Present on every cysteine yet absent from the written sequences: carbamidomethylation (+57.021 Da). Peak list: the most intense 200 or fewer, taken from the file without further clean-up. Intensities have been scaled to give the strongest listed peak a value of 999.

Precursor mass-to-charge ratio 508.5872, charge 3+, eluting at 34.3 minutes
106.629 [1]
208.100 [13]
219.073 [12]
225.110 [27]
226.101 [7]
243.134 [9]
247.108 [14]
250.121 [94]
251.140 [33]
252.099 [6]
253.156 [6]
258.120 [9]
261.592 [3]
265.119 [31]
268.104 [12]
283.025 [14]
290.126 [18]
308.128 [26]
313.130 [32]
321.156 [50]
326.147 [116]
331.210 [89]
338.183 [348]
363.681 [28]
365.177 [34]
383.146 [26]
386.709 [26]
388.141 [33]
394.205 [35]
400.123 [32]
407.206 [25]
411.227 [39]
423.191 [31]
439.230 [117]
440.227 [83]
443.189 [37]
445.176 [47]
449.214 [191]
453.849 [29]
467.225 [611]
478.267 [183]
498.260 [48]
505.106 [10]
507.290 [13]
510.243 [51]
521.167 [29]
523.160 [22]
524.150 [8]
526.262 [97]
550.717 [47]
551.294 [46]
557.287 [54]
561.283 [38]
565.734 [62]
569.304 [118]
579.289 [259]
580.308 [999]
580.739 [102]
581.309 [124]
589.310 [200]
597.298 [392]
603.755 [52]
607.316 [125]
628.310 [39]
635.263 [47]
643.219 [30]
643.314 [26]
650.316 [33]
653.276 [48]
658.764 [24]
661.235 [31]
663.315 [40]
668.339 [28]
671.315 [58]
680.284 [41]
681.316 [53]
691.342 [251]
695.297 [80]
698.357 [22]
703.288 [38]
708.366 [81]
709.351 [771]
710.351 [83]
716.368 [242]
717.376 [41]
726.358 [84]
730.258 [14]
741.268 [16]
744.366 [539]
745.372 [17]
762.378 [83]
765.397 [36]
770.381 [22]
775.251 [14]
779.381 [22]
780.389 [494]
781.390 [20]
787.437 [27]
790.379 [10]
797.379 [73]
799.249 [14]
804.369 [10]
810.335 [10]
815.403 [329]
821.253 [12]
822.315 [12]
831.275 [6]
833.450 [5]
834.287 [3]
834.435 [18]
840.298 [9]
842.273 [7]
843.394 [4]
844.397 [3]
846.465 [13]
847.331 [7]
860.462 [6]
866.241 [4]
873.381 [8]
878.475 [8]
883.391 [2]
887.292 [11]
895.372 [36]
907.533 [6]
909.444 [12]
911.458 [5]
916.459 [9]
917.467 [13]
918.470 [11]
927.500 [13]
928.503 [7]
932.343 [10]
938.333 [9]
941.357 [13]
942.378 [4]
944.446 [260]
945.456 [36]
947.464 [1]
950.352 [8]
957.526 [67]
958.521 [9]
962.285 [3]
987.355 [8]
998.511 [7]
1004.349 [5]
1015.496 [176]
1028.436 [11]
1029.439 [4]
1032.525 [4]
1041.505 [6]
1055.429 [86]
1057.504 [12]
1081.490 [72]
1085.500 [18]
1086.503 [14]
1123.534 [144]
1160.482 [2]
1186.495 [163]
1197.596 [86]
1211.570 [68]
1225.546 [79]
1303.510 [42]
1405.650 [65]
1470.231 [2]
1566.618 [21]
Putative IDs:
#1 TSHLSAFAELEYR 99%
Modifications: none | Molecular formula: C68H102N18O22 | Theoretical neutral mass: 1522.7416 Da | Explained intensity: 61% | Cleavages seen: 10 of 12 | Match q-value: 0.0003 | Protein: Outer membrane protein beta-barrel domain-containing protein (Fjoh_1311, A5FKD0) | Protein's organism: Flavobacterium johnsoniae | Peptide ends: one end was not made by the enzyme | Residues the ladder does not order: T1-S2, Y12-R13
Marked peaks: y3-H2O(2+) = 225.110, EL internal = 243.134, y2-NH3 = 321.156, b3 = 326.147, y2 = 338.183, b7-H2O(2+) = 363.681, b4 = 439.230, y3-H2O = 449.214, y3 = 467.225, b5 = 526.262, a6 = 569.304, b6-H2O = 579.289, y4 = 580.308, y4 isotope = 581.309, b6 = 597.298, y11(2+) = 668.339, y5-H2O = 691.342, y5 = 709.351, y5 isotope = 710.351, a7 = 716.368, a7 isotope = 717.376, b7-H2O = 726.358, b7 = 744.366, b7 isotope = 745.372, y6-H2O = 762.378, y6 = 780.389, y6 isotope = 781.390, b8 = 815.403, y7-H2O = 909.444, b9 = 944.446, b9 isotope = 945.456

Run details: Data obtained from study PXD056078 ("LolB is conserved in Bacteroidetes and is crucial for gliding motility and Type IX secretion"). The material is from Flavobacterium johnsoniae. Outer membrane fractions of Flavobacterium johnsoniae wild type and lolA1 or lolB1 deletion strains grown in rich CYE medium were compared by label-free proteomics. The aim was to see which outer membrane proteins and lipoproteins, especially gliding and Type IX secretion components, depend on LolA1 and LolB1. Protease for the digest: trypsin. MS instrument: timsTOF Pro.